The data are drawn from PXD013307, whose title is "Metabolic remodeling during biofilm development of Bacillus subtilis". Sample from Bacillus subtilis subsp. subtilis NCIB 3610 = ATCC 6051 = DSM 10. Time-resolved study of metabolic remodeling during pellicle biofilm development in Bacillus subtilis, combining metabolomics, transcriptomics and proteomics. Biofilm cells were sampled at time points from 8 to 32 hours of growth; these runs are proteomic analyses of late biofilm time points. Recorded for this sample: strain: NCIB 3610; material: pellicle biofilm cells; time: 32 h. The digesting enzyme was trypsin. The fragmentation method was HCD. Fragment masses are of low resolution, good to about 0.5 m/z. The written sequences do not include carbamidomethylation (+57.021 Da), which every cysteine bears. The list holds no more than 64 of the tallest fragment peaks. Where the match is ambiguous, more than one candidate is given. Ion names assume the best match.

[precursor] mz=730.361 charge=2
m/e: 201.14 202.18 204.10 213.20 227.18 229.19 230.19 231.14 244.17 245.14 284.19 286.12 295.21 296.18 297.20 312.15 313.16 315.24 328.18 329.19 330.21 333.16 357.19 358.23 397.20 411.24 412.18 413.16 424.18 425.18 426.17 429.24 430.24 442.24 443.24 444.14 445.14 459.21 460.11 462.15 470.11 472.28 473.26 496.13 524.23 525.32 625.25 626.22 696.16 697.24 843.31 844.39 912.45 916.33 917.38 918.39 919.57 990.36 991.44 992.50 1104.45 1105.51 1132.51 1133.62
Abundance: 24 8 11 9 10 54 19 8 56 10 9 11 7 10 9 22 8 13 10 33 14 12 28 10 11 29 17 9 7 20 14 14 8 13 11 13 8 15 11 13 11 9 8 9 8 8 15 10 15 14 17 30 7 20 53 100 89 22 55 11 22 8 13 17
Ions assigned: {"y2 +GK": 204.10, "y3 +E": 333.16, "y4 +E": 462.15, "y5 +Y": 625.25, "y6 +A": 696.16, "y7 +F": 843.31, "y8 +F": 990.36, "b3 +AGD": 244.17, "b4 +L": 357.19, "b5 +L": 470.11, "y4-H2O": 444.14, "a4": 329.19, "a5": 442.24}
Proposed sequence: AGDLLFFAYEEGK - very strong
PTMs: none
Chemical formula: C69H98N14O21
Calculated mass: 1458.7031 Da
Backbone bonds with an ion: 9 of 12
Taxon: Bacillus subtilis
Neutral mass: 1458.707 Da
Order taken from the database: A1-D3, G12-K13